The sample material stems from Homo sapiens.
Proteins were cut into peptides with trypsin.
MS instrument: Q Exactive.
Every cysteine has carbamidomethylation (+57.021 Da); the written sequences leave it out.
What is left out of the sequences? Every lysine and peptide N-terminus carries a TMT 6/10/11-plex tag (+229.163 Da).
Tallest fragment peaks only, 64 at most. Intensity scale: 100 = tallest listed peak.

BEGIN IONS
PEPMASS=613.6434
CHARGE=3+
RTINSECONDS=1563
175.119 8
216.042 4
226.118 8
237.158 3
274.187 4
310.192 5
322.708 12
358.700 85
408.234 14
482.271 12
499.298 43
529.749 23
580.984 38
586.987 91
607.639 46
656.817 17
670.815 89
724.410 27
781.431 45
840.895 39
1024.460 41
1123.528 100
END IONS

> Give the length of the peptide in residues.
The peptide has 13 residues.

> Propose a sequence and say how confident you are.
{"SRQDVY[Phospho]GPQPQVR": "99%"}

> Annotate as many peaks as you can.
1123.528 y9, 670.815 b9²⁺, 358.700 b4²⁺, 607.639 parent-H2O³⁺, 781.431 y7, 499.298 y4, 1024.460 y8, 580.984 parent-H3PO4³⁺, 724.410 y6, 529.749 b6²⁺, 408.234 b5²⁺, 482.271 y4-NH3, 175.119 y1, 226.118 internal PQ, 216.042 Imm-Y(ph), 274.187 y2, 237.158 b2²⁺